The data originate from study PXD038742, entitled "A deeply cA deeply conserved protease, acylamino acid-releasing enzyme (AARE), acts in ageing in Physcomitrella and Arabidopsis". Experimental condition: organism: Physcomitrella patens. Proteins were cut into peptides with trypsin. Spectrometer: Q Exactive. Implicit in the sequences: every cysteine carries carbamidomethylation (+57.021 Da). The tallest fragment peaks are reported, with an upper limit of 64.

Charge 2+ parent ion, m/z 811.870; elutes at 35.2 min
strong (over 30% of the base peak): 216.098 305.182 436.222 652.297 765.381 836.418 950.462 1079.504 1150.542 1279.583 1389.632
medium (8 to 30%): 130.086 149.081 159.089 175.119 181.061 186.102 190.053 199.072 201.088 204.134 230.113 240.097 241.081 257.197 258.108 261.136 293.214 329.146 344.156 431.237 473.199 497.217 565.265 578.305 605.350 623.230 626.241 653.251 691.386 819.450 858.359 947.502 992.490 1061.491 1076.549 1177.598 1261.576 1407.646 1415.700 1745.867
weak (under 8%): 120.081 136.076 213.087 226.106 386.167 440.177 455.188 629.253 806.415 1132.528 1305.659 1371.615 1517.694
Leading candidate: SQQEAENAISEMTGK
Certainty: 0.99
Modified residues: none
Theoretical neutral mass: 1621.7254 Da
Stretches of unproven order: S1-Q2, G14-K15
Fragment assignments:
130.086,y1-NH3
199.072,b2-NH3
201.088,int. EA
204.134,y2
216.098,b2
230.113,int. QE-CO
240.097,int. QE-H2O
258.108,int. QE
305.182,y3
329.146,int. QEA
344.156,b3
386.167,int. QQE
436.222,y4
455.188,b4-H2O
473.199,b4
565.265,y5
652.297,y6
765.381,y7
836.418,y8
858.359,b8
950.462,y9
1061.491,y10-H2O
1079.504,y10
1132.528,y11-H2O
1150.542,y11
1261.576,y12-H2O
1279.583,y12
1389.632,y13-H2O
1407.646,y13
1517.694,y14-H2O